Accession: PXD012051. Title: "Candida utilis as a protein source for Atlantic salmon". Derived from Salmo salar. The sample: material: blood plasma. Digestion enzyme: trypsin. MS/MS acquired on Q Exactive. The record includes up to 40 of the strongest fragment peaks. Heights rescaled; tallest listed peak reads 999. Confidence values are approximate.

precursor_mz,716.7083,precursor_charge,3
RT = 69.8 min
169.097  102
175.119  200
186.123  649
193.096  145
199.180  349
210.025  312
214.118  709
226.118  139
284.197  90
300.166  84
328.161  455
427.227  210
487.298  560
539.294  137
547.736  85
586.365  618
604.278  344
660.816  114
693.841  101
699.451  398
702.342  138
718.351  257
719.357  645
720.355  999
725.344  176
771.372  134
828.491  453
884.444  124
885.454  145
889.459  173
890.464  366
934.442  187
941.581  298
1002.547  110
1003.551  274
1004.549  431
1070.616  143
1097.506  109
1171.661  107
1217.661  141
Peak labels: 175.119 [y1] | 487.298 [y5] | 586.365 [y6] | 699.451 [y7] | 828.491 [y8] | 941.581 [y9] | 1070.616 [y10] | 1171.661 [y11] | 284.197 [b3] | 604.278 [b11^2] | 660.816 [b12^2] | 725.344 [b13^2] | 300.166 [y3-NH3] | 199.180 [a2]
Top candidate: LLGAHM[Oxidation]SHNTELEIVGLAAR - 90%
Monoisotopic mass: 2147.1157 Da
Explained intensity: 35%
Bond coverage: 9 of 19
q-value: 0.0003
Stretches of unproven order: L1-G3, A4-N9, G16-A19